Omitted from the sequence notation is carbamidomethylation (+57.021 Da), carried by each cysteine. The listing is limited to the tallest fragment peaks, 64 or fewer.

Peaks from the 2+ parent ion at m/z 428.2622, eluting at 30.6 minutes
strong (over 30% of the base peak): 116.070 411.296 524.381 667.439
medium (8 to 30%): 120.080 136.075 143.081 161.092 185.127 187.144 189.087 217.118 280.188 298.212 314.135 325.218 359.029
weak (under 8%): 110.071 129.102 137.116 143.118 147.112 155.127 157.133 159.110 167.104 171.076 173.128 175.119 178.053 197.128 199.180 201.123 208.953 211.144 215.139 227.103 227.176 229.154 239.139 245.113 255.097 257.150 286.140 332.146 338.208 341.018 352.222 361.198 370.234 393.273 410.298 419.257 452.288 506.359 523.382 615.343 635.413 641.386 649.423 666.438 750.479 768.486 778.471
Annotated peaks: 411.296 = y3 | 185.127 = y1 | 298.212 = y2 | 187.144 = a2 | 641.386 = y5 | 197.128 = b2-H2O | 419.257 = precursor-H2O^2 | 215.139 = b2
Peptide candidates:
- TLETLIR(+10), probability 0.45
- TLETLLR(+10), probability 0.45
The I/L forms fit the peaks equally well.
Neutral mass: 854.510 Da

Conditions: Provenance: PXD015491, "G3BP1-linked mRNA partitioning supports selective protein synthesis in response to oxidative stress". Organism of origin: Homo sapiens. Digestion: trypsin. MS instrument: Orbitrap Fusion Lumos | fragmentation: HCD.